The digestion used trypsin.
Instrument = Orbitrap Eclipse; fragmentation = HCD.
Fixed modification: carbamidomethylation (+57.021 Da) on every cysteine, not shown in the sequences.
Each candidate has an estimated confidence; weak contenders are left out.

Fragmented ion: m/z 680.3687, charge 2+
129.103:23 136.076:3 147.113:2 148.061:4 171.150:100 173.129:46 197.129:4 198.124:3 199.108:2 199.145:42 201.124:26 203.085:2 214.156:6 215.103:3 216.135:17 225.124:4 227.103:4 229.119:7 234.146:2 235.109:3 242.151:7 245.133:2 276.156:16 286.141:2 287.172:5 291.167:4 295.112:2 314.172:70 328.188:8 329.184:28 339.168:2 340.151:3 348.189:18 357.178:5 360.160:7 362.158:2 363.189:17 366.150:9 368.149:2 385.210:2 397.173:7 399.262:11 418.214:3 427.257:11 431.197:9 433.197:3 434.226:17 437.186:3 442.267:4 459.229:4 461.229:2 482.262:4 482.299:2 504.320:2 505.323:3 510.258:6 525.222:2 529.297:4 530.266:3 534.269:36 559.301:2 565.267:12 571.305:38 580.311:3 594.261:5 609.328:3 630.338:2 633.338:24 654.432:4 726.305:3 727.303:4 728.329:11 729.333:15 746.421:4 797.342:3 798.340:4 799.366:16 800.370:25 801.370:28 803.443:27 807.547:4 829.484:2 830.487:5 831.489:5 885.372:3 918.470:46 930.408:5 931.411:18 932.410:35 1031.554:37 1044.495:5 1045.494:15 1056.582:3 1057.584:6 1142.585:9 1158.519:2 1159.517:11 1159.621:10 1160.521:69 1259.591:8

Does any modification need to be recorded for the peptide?
No modifications to list.

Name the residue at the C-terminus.
Lysine [K].

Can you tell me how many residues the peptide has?
13 amino acid residues.

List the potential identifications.
1. SIQLDGLVWGGSK	99%

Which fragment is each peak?
129.103 y1-H2O; 147.113 y1; 173.129 a2; 201.124 b2; 216.135 y2-H2O; 234.146 y2; 286.141 LDG internal; 291.167 y3; 329.184 b3; 348.189 y4; 357.178 QLD internal; 385.210 DGLV internal; 442.267 b4; 534.269 y5; 571.305 y11-H2O++; 580.311 y11++; 633.338 y6; 746.421 y7; 803.443 y8; 918.470 y9; 1031.554 y10; 1142.585 y11-NH3; 1159.621 y11
Probable second peptide in the scan: VVDLMAYMASKE (2+, m/z 678.83): 148.061 y1; 199.145 b2; 276.156 y2; 314.172 b3; 363.189 y3; 427.257 b4; 434.226 y4; 565.267 y5; 728.329 y6; 799.366 y7; 930.408 y8; 1158.519 y10